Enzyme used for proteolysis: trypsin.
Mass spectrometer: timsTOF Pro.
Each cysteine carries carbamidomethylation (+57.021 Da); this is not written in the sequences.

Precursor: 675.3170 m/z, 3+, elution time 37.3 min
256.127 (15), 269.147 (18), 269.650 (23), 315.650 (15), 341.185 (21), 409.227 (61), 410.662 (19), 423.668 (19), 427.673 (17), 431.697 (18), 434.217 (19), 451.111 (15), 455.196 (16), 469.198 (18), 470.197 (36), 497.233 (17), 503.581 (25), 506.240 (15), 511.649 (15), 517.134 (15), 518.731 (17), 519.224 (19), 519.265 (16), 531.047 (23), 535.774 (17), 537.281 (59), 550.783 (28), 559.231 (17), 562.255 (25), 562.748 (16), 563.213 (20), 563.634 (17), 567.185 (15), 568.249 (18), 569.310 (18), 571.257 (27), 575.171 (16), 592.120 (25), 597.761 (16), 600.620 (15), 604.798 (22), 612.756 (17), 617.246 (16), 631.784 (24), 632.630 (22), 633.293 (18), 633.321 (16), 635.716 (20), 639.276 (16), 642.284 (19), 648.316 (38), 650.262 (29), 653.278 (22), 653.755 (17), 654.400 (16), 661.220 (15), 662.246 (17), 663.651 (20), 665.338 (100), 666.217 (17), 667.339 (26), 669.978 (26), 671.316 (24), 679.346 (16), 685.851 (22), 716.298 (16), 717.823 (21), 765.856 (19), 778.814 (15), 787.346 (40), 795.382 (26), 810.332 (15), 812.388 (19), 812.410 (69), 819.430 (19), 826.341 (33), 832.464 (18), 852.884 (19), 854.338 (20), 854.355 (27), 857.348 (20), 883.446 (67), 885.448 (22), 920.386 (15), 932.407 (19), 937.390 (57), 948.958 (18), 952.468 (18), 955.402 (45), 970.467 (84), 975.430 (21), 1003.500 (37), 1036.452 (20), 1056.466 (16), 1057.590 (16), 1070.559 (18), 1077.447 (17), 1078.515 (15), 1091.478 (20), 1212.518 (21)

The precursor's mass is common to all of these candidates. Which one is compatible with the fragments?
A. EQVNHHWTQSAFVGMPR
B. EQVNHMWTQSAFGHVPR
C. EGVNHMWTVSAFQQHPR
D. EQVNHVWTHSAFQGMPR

Option C. Matches among the b and y ions: 0 for A, 0 for B, 10 for C and 0 for D.

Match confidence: 0.99
Peak labels:
m/z 665.338: y5
m/z 970.467: y8
m/z 812.410: y6
m/z 883.446: y7
m/z 409.227: y3
m/z 537.281: y4
m/z 937.390: b8-H2O
m/z 955.402: b8
m/z 648.316: y5-NH3
m/z 650.262: b6-H2O
m/z 854.355: b7
m/z 571.257: b10++
m/z 795.382: y6-NH3
m/z 562.255: b10-H2O++
m/z 1036.452: b9-H2O
m/z 519.224: b5-H2O
m/z 469.198: b8-H2O++
m/z 952.468: y8-H2O
m/z 269.147: y4++
m/z 518.731: b9-H2O++
m/z 562.748: b10-NH3++
m/z 597.761: b11-H2O++